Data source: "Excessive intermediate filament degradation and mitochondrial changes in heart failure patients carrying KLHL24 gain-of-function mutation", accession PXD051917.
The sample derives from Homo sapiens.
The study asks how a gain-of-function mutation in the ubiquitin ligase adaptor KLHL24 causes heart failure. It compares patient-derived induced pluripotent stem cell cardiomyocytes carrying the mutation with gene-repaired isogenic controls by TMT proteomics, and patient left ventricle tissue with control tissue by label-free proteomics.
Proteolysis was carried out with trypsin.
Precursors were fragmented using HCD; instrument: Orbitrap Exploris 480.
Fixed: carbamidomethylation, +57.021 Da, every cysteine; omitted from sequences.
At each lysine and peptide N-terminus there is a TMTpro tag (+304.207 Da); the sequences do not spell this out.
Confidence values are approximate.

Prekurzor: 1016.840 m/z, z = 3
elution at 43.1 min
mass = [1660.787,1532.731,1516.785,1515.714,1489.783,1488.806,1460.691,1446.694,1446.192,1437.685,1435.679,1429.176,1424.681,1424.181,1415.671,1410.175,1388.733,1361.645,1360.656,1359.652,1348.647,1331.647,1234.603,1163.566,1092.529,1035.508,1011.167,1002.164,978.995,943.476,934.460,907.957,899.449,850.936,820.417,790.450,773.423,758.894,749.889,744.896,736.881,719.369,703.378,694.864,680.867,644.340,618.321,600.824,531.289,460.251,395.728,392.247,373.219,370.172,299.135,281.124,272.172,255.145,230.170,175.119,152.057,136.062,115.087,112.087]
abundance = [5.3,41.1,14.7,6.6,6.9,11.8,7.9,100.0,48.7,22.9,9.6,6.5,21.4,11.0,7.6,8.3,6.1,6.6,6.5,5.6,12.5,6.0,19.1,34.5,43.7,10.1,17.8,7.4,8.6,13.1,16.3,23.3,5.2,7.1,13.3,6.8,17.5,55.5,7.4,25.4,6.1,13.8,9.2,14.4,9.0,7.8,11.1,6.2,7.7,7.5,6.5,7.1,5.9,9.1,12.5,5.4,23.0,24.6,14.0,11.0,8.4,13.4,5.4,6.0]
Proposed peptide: SQNRPQGQSTQPSNAAGTNTTSASTPR (0.99)
Theoretical neutral mass: 3047.4941 Da; Share of listed intensity explained: 61%; Bonds covered: 21 of 26; Taxon: Homo sapiens; Measured neutral mass: 3047.498 Da; Order not fixed by the main ion series: Q2-R4, P5-Q8
Marked peaks: 758.894 = b11^2, 1092.529 = y11, 1532.731 = y16, 1163.566 = y12, 255.145 = y2-17, 907.957 = b14^2, 272.172 = y2, 1234.603 = y13, 1011.167 = prec-17^3, 773.423 = b4-17, 934.460 = y9, 1516.785 = b11, 694.864 = b10^2, 719.369 = y7, 820.417 = y8, 943.476 = b15^2, 1348.647 = y14, 299.135 = int PSN, 618.321 = y6, 175.119 = y1, 1035.508 = y10, 1435.679 = y15, 370.172 = int PSNA, 978.995 = b16^2, 644.340 = b9^2, 531.289 = y5, 460.251 = y4, 749.889 = b11-18^2, 392.247 = b1, 850.936 = b13^2, 790.450 = b4, 1515.714 = y16-17, 1429.176 = b26-17^2, 395.728 = b4^2, 600.824 = b8^2, 1388.733 = b10, 112.087 = R-17 immonium, 373.219 = y3, 281.124 = int PSN-18, 1660.787 = y17, 899.449 = b14-17^2